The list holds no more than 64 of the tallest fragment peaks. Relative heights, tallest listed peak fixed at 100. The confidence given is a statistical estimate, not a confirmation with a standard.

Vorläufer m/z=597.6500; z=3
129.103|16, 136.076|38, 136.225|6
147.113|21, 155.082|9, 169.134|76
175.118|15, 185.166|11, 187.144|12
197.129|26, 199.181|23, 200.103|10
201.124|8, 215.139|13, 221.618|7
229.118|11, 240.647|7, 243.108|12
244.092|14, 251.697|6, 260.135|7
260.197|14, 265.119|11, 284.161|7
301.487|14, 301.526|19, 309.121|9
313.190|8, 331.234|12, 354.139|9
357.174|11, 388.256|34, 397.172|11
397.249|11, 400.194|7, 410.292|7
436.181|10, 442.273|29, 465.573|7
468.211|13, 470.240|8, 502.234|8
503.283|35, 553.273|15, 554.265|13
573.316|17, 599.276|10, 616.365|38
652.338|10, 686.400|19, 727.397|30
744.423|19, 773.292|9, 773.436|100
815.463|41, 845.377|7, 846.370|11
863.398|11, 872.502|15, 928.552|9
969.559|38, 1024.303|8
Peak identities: 129.10 y1-H2O | 136.08 Y immonium | 147.11 y1 | 243.11 b3 | 244.09 internal DGA | 260.20 y2 | 313.19 internal LAQ | 331.23 y3 | 354.14 b4-NH3 | 357.17 internal QVE | 388.26 y4 | 470.24 b5 | 503.28 y5 | 599.28 b6 | 616.37 y6 | 652.34 y12-H2O^2 | 727.40 y7-NH3 | 744.42 y7 | 815.46 y8 | 845.38 b8-H2O | 846.37 b8-NH3 | 863.40 b8 | 928.55 y9
Best candidate: AGNQVEYTLAQLDGALK
Match probability: 99%
Explained intensity: 39%
Backbone bonds with an ion: 12 of 16
Order not shown by the fragments: A1-N3, Q4-V5, Y7-T8
Probably mixed in: LIPVSLMPLGR, 2+, precursor 598.37. Ions: 175.12 y1 | 573.32 y5 | 686.40 y6 | 773.44 y7 | 872.50 y8 | 969.56 y9

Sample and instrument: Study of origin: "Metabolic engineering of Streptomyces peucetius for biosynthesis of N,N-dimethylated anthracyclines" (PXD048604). organism=Streptomyces peucetius subsp. caesius. Protein cleavage by trypsin. Fragmentation: HCD; instrument: Q Exactive HF.